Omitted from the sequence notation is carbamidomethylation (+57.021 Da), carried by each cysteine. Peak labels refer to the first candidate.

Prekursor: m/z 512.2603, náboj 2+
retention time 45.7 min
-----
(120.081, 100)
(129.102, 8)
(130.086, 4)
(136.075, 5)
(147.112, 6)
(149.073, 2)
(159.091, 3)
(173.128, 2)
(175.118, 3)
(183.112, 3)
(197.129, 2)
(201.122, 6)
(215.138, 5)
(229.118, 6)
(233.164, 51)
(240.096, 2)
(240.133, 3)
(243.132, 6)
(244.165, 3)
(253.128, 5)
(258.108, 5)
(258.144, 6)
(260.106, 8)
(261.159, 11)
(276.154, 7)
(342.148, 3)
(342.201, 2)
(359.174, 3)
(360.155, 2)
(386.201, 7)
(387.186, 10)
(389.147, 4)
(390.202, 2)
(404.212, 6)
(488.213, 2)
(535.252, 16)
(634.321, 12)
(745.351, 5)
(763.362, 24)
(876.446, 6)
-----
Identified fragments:
mz,ion
147.112,y1 +K
276.154,y2 +E
404.212,y3 +Q
535.252,y4 +M
634.321,y5 +V
763.362,y6 +E
876.446,y7 +L
261.159,b2 +FL
390.202,b3 +E
129.102,y1-H2O
130.086,y1-NH3
258.144,y2-H2O
386.201,y3-H2O
387.186,y3-NH3
745.351,y6-H2O
233.164,a2
201.122,int EV-CO
215.138,int LE-CO
229.118,int EV
240.096,int QE-H2O
243.132,int LE
258.108,int QE
260.106,int MQ
342.148,int EVM-H2O
342.201,int LEV
359.174,int VMQ
360.155,int EVM
389.147,int MQE
488.213,int EVMQ
120.081,immonium F
Candidates:
* FLEVMQEK [0.99]
Chemical formula: C46H74N10O14S
Monoisotopic mass: 1022.5107 Da
Matched intensity: 92%
From protein: Golgin subfamily A member 2 (Golga2, Q921M4)
Protein positions: 809-816
Species: Mus musculus
Precursor neutral mass: 1022.506 Da
Order not fixed by the main ion series: none

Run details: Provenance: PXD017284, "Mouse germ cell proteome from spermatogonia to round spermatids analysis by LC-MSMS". Species sampled: Mus musculus. Sample details: material: male germ cells; fraction: fraction 1. Digestion protease: trypsin. Spectra were acquired by HCD fragmentation; the instrument was Q Exactive HF.